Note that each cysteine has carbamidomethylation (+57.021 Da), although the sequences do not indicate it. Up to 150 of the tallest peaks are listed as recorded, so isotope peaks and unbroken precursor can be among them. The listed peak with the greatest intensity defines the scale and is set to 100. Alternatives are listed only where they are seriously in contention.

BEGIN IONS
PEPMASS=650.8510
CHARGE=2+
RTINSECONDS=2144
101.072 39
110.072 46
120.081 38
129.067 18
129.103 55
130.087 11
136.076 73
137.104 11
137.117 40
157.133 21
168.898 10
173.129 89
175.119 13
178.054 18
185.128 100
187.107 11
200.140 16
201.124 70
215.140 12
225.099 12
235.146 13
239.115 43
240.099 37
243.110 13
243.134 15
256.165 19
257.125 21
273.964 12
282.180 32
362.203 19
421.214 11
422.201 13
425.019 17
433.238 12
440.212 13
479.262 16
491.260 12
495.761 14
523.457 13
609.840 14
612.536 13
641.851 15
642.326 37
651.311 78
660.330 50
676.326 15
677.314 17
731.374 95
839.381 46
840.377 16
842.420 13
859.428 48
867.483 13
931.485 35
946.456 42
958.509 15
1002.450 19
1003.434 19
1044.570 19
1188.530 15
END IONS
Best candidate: QQISLATQM(ox)VR(+10), 0.99
Calculated mass: 1299.6844 Da | Precursor error: +2.3 ppm | Intensity explained: 30% | Measured neutral mass: 1299.687 Da | Residues the ladder does not order: S4-L5, T7-V10
Fragment matches: a1 101.07 | y1 185.13 | b2-H2O 239.12 | b2-NH3 240.10 | b2 257.13 | b4-NH3 440.21 | prec-H2O++ 641.85 | prec-NH3++ 642.33 | y5 660.33 | y6 731.37 | y8 931.49 | y9 1044.57

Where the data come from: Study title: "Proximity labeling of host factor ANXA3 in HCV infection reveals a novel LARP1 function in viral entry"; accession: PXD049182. SILAC-labeled Huh7.5 cells, biotin labeling, streptavidin pull-down of mixed light/heavy lysates, SDS-PAGE and in-gel trypsin digestion; nanoAcquity C18 60 min gradient, Q Exactive DDA top15 HCD. Sample conditions: organism: Homo sapiens; hepatitis C virus; strain: Huh7.5; material: cell lysate streptavidin pull-down; extract: biotinylated proteins, streptavidin enrichment, in-gel trypsin digest. Proteins were proteolysed with trypsin. Mass spectrometer: Q Exactive. Fragmentation method: HCD.